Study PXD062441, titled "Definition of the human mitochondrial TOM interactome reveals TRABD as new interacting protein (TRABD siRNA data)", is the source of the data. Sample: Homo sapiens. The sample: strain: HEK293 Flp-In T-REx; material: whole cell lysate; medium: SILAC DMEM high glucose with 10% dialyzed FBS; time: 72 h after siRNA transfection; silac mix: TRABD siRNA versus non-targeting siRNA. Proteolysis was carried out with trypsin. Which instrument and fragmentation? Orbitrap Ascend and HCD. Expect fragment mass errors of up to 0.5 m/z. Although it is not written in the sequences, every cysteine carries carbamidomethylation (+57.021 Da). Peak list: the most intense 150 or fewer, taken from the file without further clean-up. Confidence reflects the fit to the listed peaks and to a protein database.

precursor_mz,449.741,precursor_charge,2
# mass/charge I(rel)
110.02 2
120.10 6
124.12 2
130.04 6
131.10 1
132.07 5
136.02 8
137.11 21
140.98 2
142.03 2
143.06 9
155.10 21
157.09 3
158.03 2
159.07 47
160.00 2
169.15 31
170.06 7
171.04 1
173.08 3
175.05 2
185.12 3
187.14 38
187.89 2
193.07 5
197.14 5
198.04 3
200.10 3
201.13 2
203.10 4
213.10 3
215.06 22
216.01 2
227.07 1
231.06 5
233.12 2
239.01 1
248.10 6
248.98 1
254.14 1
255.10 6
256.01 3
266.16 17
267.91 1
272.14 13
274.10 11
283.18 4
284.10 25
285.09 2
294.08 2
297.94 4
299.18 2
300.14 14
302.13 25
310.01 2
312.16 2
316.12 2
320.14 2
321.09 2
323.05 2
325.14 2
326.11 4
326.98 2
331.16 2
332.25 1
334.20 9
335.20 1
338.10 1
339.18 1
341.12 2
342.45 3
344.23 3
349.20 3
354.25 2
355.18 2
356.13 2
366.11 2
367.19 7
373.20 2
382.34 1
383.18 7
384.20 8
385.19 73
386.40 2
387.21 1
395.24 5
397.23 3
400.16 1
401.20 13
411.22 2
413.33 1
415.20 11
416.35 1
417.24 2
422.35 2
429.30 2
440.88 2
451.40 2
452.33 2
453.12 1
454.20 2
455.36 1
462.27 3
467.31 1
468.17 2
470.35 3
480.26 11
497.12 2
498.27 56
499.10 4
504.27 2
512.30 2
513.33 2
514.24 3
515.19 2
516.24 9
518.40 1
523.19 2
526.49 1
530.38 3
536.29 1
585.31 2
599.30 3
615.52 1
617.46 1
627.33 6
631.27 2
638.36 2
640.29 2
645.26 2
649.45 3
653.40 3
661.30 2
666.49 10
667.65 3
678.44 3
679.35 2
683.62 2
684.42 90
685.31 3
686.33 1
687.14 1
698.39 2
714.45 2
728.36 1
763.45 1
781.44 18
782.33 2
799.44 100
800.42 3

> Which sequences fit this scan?
VDWLTEK[Label:13C(6)15N(2)], probability 99%

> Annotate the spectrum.
155.10 (y1 +K[Label:13C(6)15N(2)]), 284.10 (y2 +E), 385.19 (y3 +T), 498.27 (y4 +L), 684.42 (y5 +W), 799.44 (y6 +D), 215.06 (b2 +VD), 401.20 (b3 +W), 514.24 (b4 +L), 137.11 (y1-H2O), 266.16 (y2-H2O), 367.19 (y3-H2O), 480.26 (y4-H2O), 781.44 (y6-H2O), 197.14 (b2-H2O), 383.18 (b3-H2O), 187.14 (a2), 159.07 (Imm-W), 499.10 (y4 13C), 685.31 (y5 13C), 800.42 (y6 13C)

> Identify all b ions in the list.
b2, b3 and b4.

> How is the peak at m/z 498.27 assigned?
The peak at m/z 498.27 is the ion y4, which here means the last 4 residues (LTEK), charge 1+.

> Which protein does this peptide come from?
Eukaryotic initiation factor 4A-I (EIF4A1, P60842), residues 285 to 291; number of other genes with the same peptide: 2.

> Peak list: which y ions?
y1, y2, y3, y4, y5 and y6.